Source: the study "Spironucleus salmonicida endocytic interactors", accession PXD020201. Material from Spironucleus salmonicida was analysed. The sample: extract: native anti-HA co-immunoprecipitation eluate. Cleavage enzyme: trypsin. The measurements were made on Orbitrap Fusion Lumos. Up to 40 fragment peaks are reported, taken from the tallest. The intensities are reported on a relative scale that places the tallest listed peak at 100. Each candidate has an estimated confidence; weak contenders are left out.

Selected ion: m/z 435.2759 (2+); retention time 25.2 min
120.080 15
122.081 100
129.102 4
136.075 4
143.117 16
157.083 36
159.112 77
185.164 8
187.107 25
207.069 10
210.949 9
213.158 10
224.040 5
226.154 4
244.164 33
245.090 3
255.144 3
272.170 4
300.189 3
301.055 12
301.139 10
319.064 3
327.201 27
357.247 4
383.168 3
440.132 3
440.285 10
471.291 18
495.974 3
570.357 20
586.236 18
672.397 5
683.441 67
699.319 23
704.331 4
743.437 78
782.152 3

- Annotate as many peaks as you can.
  y2 +PK (244.164), y3 +L (357.247), y4 +N (471.291), y5 +V (570.357), y6 +L (683.441), b2 +SV (187.107), b3 +L (300.189), y1-H2O (129.102), y2-H2O (226.154), a2 (159.112), int(LVN) (327.201), int(LVNL) (440.285)

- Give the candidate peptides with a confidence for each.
  SVLVNLPK (99%)

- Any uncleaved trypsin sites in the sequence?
  None present.